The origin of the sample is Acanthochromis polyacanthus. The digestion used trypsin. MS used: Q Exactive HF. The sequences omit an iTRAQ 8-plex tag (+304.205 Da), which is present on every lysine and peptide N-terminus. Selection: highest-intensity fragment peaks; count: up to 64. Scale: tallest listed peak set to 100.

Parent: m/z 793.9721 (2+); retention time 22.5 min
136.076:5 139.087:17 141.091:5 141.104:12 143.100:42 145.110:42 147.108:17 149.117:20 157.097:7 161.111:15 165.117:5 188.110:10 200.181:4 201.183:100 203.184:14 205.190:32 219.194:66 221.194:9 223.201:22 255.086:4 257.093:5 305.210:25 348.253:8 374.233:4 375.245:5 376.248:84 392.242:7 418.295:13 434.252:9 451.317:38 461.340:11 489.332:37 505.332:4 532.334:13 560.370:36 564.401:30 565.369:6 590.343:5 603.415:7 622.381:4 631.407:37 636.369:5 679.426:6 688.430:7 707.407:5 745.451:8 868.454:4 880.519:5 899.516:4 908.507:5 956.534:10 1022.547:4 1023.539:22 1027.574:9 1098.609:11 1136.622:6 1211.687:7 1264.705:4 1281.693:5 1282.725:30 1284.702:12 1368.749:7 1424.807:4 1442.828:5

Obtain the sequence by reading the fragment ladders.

The precursor at m/z 793.9721 with charge 2+ has a neutral mass of 1585.930 Da.

For the y series, read from the C-terminus and start from water plus a proton (19.018):
y1 451.317: +432.299 = K(+304.21)
y2 564.401: +113.084 = L/I
y3 679.426: +115.025 = D
y5 899.516: +220.090 = maybe G + Y; order not shown
y6 956.534: +57.018 = G
y7 1027.574: +71.040 = A
y8 1098.609: +71.035 = A
y9 1211.687: +113.078 = L/I
Remaining mass between the last y ion and MH+: 375.25 = A with the terminal +304.21

b series, N-terminal end first, starting from the mass of a proton (1.007):
b1 376.248: +375.241 = A with the terminal +304.21
b2 489.332: +113.084 = L/I
b3 560.370: +71.038 = A
b4 631.407: +71.037 = A
b5 688.430: +57.023 = G
b6 745.451: +57.021 = G
b7 908.507: +163.056 = Y
b8 1023.539: +115.032 = D
b9 1136.622: +113.083 = L/I
How far from the last b ion to MH+ minus water? 432.30 = K(+304.21)

Assigned peptide ALAAGGYDLK, theoretical mass 1585.929 Da. The steps do not tell L from I, so the letters chosen there are not shown by the ladders.

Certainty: high
Ions assigned: {"y1": 451.317, "y2": 564.401, "y3": 679.426, "y5": 899.516, "y6": 956.534, "y7": 1027.574, "y8": 1098.609, "y9": 1211.687, "b1": 376.248, "b2": 489.332, "b3": 560.370, "b4": 631.407, "b5": 688.430, "b6": 745.451, "b7": 908.507, "b8": 1023.539, "b9": 1136.622, "a1": 348.253, "a2": 461.340, "a4": 603.415, "a7": 880.519, "immonium Y": 136.076, "tag ion": 305.210}